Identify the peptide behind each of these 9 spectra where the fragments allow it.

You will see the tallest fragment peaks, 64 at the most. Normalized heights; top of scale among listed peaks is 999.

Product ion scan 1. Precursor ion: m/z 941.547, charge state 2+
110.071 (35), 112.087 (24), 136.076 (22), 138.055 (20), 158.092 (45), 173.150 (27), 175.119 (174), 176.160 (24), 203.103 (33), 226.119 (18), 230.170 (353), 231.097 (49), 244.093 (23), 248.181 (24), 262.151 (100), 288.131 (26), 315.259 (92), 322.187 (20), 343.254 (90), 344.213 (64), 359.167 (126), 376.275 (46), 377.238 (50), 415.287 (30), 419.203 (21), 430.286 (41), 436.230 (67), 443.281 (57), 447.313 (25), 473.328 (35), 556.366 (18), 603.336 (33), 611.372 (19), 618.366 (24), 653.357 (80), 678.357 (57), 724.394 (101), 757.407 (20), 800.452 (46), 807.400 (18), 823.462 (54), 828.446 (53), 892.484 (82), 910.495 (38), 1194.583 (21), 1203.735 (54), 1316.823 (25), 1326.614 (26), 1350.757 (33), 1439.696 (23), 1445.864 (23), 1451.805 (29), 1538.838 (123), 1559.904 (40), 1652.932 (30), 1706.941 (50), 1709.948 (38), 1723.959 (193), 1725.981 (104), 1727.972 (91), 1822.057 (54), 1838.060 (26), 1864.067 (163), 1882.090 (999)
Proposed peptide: [TMT6plex]-ISTSVK[TMT6plex]ELENFR picked at isotope +1
Conf.: firm
Precursor neutral mass: 1881.079 Da (M+1 peak)
Order taken from the database: V5-K6
Matched peaks:
| m/z | ion |
|---|---|
| 112.087 | imm(R-NH3) |
| 158.092 | y1-NH3 |
| 175.119 | y1 |
| 230.170 | whole tag |
| 315.259 | a1 |
| 322.187 | y2 |
| 343.254 | b1 |
| 419.203 | y3-NH3 |
| 430.286 | b2 |
| 436.230 | y3 |
| 618.366 | b4 |
| 678.357 | y5 |
| 807.400 | y6 |
| 1203.735 | b7 |
| 1316.823 | b8 |
| 1350.757 | y9 |
| 1445.864 | b9 |
| 1451.805 | y10 |
| 1538.838 | y11 |
| 1559.904 | b10 |

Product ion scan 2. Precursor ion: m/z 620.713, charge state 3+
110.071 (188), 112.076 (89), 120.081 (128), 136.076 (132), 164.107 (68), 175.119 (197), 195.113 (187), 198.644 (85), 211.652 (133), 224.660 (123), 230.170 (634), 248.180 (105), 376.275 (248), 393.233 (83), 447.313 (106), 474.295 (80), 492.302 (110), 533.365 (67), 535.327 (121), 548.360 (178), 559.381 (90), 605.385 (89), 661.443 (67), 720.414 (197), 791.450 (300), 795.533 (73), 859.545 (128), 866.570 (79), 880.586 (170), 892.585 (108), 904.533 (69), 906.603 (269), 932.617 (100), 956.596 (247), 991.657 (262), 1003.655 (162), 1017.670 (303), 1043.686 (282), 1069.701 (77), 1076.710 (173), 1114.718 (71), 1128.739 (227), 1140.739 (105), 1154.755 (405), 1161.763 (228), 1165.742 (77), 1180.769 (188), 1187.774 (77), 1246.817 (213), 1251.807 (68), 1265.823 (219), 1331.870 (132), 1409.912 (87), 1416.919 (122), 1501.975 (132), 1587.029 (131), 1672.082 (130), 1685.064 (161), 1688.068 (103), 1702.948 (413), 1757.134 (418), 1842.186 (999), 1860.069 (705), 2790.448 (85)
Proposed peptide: [TMT6plex]-YVIN[Deamidated]AIPPTLTAK[TMT6plex]
Conf.: firm
Precursor neutral mass: 1859.117 Da
Order taken from the database: P8-T9
Matched peaks:
| m/z | ion |
|---|---|
| 136.076 | imm(Y) |
| 230.170 | whole tag |
| 376.275 | y1 |
| 393.233 | b1 |
| 447.313 | y2 |
| 474.295 | b2-H2O |
| 492.302 | b2 |
| 548.360 | y3 |
| 605.385 | b3 |
| 661.443 | y4 |
| 720.414 | b4 |
| 791.450 | b5 |
| 859.545 | y6 |
| 904.533 | b6 |
| 956.596 | y7 |

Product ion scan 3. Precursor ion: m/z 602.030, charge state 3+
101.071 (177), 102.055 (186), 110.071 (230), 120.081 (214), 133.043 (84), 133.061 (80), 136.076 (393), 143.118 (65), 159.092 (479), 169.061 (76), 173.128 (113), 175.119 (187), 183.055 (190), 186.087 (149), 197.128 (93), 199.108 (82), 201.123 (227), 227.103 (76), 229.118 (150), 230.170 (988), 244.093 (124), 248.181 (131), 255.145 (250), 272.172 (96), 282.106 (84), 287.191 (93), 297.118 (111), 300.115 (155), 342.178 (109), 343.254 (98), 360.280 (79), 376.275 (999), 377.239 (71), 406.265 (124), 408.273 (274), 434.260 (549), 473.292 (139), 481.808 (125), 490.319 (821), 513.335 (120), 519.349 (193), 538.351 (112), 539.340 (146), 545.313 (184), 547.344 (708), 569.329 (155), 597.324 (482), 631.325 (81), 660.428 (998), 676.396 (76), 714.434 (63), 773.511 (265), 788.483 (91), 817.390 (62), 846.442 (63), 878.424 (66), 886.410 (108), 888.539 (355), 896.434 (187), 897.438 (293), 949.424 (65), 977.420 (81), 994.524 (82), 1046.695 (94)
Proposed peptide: [TMT6plex]-FGILLDQGQLNK[TMT6plex]
Conf.: firm
Precursor neutral mass: 1803.068 Da
Order taken from the database: G8-L10
Matched peaks:
| m/z | ion |
|---|---|
| 101.071 | imm(Q) |
| 120.081 | imm(F) |
| 186.087 | int. QG |
| 201.123 | int. LD-CO |
| 229.118 | int. LD |
| 230.170 | whole tag |
| 244.093 | int. DQ |
| 376.275 | y1 |
| 377.239 | b1 |
| 406.265 | a2 |
| 434.260 | b2 |
| 473.292 | y2-NH3 |
| 490.319 | y2 |
| 519.349 | a3 |
| 547.344 | b3 |
| 660.428 | b4 |
| 773.511 | b5 |
| 788.483 | y5 |
| 888.539 | b6 |

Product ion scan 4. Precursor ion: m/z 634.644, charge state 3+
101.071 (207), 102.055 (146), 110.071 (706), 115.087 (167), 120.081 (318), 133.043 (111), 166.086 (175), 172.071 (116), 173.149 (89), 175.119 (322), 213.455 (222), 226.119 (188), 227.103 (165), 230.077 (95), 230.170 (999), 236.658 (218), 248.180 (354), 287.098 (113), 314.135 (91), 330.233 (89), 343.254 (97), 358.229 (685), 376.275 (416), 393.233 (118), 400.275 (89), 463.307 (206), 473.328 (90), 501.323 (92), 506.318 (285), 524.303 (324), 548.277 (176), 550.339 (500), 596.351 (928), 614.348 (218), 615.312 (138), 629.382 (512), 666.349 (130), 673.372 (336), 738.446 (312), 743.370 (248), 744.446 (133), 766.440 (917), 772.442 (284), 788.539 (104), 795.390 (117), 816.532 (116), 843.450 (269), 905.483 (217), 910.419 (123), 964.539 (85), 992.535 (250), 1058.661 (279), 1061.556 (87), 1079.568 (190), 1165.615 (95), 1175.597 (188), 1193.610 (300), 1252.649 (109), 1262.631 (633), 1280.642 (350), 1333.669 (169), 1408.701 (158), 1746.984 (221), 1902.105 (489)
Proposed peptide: [TMT6plex]-LGTQHPESNSAGNDVF
Conf.: firm
Precursor neutral mass: 1900.910 Da
Order taken from the database: P6-E7, A11-G12, N13-V15
Matched peaks:
| m/z | ion |
|---|---|
| 101.071 | imm(Q) |
| 102.055 | imm(E) |
| 110.071 | imm(H) |
| 120.081 | imm(F) |
| 166.086 | y1 |
| 230.170 | whole tag |
| 287.098 | int. GND |
| 314.135 | int. PES |
| 343.254 | b1 |
| 400.275 | b2 |
| 473.328 | a3 |
| 501.323 | b3 |
| 629.382 | b4 |
| 738.446 | a5 |
| 766.440 | b5 |
| 964.539 | a7 |
| 992.535 | b7 |
| 1061.556 | b8-H2O |
| 1079.568 | b8 |
| 1165.615 | a9 |
| 1175.597 | b9-H2O |
| 1193.610 | b9 |
| 1252.649 | a10 |
| 1262.631 | b10-H2O |
| 1280.642 | b10 |
| 1333.669 | b11-H2O |
| 1408.701 | b12 |

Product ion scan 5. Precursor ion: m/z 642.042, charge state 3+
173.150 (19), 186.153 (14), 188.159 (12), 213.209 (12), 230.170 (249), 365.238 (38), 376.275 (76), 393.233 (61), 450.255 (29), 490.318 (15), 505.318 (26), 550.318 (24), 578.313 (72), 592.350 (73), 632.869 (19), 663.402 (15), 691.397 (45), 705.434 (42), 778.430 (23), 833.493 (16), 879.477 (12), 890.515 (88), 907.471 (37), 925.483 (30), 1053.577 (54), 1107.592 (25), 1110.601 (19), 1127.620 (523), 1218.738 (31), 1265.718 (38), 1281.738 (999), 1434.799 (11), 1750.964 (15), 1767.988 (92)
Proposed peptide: [TMT6plex]-ANETFVAK[TMT6plex]DNK[TMT6plex]
Conf.: tentative
Also possible: [TMT6plex]-YGGSTIAAGVVTEIK[TMT6plex] (speculative)
Another sequence also explains some of the peaks.
Precursor neutral mass: 1923.104 Da
Matched peaks (best match):
| m/z | ion |
|---|---|
| 230.170 | whole tag |
| 376.275 | y1 |
| 490.318 | y2 |
| 1434.799 | b9 |

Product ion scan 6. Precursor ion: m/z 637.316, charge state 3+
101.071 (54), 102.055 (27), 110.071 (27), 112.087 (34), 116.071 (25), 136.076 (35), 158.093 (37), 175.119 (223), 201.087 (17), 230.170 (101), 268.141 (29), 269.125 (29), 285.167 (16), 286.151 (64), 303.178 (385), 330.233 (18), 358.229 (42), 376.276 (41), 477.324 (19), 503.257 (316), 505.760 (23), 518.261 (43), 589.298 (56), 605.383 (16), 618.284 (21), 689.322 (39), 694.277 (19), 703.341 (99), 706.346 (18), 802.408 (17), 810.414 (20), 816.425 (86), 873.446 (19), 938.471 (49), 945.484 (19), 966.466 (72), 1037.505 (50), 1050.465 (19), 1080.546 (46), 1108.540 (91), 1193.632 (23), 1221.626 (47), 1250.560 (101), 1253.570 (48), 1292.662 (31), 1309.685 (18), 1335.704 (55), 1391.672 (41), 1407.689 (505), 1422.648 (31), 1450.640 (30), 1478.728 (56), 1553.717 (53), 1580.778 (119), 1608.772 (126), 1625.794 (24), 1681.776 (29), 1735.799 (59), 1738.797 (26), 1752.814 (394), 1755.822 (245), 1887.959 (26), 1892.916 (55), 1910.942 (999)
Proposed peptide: unassigned
Precursor neutral mass: 1908.926 Da

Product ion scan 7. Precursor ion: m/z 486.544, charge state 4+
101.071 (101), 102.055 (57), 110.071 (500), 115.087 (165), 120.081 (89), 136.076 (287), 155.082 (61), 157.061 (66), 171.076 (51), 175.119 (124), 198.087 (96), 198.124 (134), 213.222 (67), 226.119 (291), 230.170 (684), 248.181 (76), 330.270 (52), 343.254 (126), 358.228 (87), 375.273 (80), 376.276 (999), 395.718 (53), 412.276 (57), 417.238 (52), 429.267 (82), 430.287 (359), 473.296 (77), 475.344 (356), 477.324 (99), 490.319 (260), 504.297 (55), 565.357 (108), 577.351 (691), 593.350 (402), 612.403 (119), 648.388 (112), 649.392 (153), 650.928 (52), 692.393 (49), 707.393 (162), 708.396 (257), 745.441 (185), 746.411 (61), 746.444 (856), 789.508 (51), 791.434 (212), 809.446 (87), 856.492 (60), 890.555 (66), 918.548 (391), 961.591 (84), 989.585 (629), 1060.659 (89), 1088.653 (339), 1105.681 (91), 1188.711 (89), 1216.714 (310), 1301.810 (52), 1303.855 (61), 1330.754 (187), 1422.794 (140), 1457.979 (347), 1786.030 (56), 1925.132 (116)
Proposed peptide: [TMT6plex]-K[TMT6plex]MAEAVQNHVK[TMT6plex] picked at isotope +1
Conf.: firm
Precursor neutral mass: 1942.147 Da (M+1 peak)
Order taken from the database: K1-A3
Matched peaks:
| m/z | ion |
|---|---|
| 101.071 | imm(Q) |
| 102.055 | imm(E) |
| 110.071 | imm(H) |
| 230.170 | whole tag |
| 376.276 | y1 |
| 475.344 | y2 |
| 504.297 | y7-NH3^2 |
| 612.403 | y3 |
| 789.508 | b3 |
| 890.555 | a4 |
| 918.548 | b4 |
| 961.591 | a5 |
| 989.585 | b5 |
| 1060.659 | a6 |
| 1088.653 | b6 |
| 1188.711 | a7 |
| 1216.714 | b7 |
| 1330.754 | b8 |

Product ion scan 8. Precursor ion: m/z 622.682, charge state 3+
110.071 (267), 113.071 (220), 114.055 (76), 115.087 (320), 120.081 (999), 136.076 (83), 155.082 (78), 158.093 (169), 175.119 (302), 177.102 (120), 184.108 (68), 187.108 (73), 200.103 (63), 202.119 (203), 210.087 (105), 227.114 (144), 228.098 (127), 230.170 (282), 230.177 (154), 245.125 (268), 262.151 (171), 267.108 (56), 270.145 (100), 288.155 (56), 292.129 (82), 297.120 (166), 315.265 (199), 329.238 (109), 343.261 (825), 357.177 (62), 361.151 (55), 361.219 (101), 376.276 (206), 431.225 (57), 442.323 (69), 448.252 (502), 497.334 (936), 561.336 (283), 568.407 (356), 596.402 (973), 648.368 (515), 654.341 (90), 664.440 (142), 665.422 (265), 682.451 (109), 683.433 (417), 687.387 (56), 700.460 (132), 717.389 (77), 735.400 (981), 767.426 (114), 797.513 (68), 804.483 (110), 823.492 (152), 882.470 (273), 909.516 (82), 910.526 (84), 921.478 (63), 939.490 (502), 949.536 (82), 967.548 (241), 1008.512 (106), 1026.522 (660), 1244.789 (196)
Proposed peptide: [TMT6plex]-LPGVSRSGFSSISVSR picked at isotope +1
Conf.: good
Precursor neutral mass: 1865.024 Da (M+1 peak)
Order taken from the database: L1-G3
Matched peaks:
| m/z | ion |
|---|---|
| 120.081 | imm(F) |
| 155.082 | int. PG |
| 158.093 | y1-NH3 |
| 175.119 | y1 |
| 187.108 | int. VS |
| 230.170 | whole tag |
| 245.125 | y2-NH3 |
| 262.151 | y2 |
| 270.145 | int. SSI-H2O |
| 288.155 | int. SSI |
| 292.129 | int. SGF |
| 361.219 | y3 |
| 431.225 | y4-NH3 |
| 448.252 | y4 |
| 497.334 | b3 |
| 561.336 | y5 |
| 596.402 | b4 |
| 648.368 | y6 |
| 665.422 | b5-H2O |
| 683.433 | b5 |
| 717.389 | y7-H2O |
| 735.400 | y7 |
| 882.470 | y8 |
| 921.478 | y9-H2O |
| 939.490 | y9 |
| 1008.512 | y10-H2O |
| 1026.522 | y10 |

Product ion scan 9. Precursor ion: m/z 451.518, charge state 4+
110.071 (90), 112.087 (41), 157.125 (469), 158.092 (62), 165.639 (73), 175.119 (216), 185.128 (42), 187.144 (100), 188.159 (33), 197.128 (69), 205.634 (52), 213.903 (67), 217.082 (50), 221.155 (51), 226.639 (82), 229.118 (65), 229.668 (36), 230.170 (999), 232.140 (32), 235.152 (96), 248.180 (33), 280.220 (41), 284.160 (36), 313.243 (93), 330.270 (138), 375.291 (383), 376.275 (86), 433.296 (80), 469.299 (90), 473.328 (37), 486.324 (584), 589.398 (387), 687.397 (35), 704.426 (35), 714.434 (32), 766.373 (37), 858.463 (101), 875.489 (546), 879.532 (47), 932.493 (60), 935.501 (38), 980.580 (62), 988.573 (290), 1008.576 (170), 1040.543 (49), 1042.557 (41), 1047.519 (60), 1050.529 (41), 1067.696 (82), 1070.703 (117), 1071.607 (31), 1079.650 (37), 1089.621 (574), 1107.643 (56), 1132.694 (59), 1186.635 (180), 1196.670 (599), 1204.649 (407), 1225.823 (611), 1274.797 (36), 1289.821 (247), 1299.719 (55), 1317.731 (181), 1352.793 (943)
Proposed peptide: [TMT6plex]-KQLDTLGNDK[TMT6plex]GR
Conf.: good
Also possible: K[TMT6plex]QLDTLGNDK[TMT6plex]GR (speculative)
The peaks do not settle the modification site.
Precursor neutral mass: 1802.043 Da
Order taken from the database: K1-Q2, G7-N8
Matched peaks (best match):
| m/z | ion |
|---|---|
| 112.087 | imm(R-NH3) |
| 158.092 | y1-NH3 |
| 175.119 | y1 |
| 217.082 | int. DT |
| 229.118 | int. LD |
| 230.170 | whole tag |
| 232.140 | y2 |
| 235.152 | b2-NH3^2 |
| 330.270 | a1 |
| 469.299 | b2-NH3 |
| 486.324 | b2 |
| 589.398 | y3 |
| 687.397 | y4-NH3 |
| 704.426 | y4 |
| 714.434 | b4 |
| 858.463 | y6-NH3 |
| 875.489 | y6 |
| 988.573 | y7 |
| 1071.607 | y8-H2O |
| 1089.621 | y8 |
| 1186.635 | y9-H2O |
| 1204.649 | y9 |
| 1299.719 | y10-H2O |
| 1317.731 | y10 |

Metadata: The biological source of the sample is Homo sapiens. Pilot study mapping proteome and phosphoproteome changes in Barrett's esophagus lesions versus paired adjacent normal squamous tissue and biopsies from non-Barrett's patients. Two cohorts of ten biopsies each (discovery, deeply fractionated; validation, shallow) were TMT-multiplexed, with phosphopeptide enrichment. The protease used was trypsin. Source instrument: Q Exactive HF-X. Note that fragments of known charge are reported as if singly charged.